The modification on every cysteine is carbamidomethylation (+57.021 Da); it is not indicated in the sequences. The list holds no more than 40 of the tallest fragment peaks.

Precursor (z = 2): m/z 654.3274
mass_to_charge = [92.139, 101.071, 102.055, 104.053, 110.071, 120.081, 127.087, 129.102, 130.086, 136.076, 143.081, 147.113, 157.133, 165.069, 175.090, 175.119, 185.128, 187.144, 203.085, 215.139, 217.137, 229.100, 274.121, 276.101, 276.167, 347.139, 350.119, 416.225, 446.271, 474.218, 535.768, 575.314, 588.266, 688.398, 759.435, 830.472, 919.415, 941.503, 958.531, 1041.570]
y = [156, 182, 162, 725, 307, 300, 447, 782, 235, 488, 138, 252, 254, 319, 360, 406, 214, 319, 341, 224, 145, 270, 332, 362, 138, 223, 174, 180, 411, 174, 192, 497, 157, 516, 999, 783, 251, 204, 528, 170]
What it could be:
  AMM(+15.99)QAAIEGLTR - very high
Modified residues: oxidation on M3; Elemental formula: C53H94N16O18S2; Calculated mass: 1306.6373 Da; Mass error: +2.2 ppm; Intensity explained: 63%; Cleavages seen: 9 of 11; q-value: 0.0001; Protein match: Orotidine 5'-phosphate decarboxylase (pyrF, C7GD17); Species: Roseburia intestinalis; Observed mass: 1306.640 Da
Peaks accounted for: 101.071 is imm Q | 102.055 is imm E | 104.053 is imm M | 143.081 is internal AA | 157.133 is internal AI-CO | 175.090 is a(2) | 175.119 is y(1) | 185.128 is internal AI | 187.144 is internal LT-CO | 203.085 is b(2) | 215.139 is internal LT | 276.101 is internal M(+15.99)Q | 276.167 is y(2) | 347.139 is internal M(+15.99)QA | 350.119 is b(3) | 446.271 is y(4) | 575.314 is y(5) | 688.398 is y(6) | 759.435 is y(7) | 830.472 is y(8) | 941.503 is y(9)-NH3 | 958.531 is y(9) | 1041.570 is y(10)-CH4SO

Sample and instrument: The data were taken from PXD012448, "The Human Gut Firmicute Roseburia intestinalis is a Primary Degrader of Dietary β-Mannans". Sample species: Roseburia intestinalis L1-82. Experimental condition: strain: L1-82; genome: PRJNA30005; medium: YCFA with 0.5% glucose; time: mid-exponential phase. Peptides were produced with trypsin as the protease. Instrument: Q Exactive (fragmentation by HCD).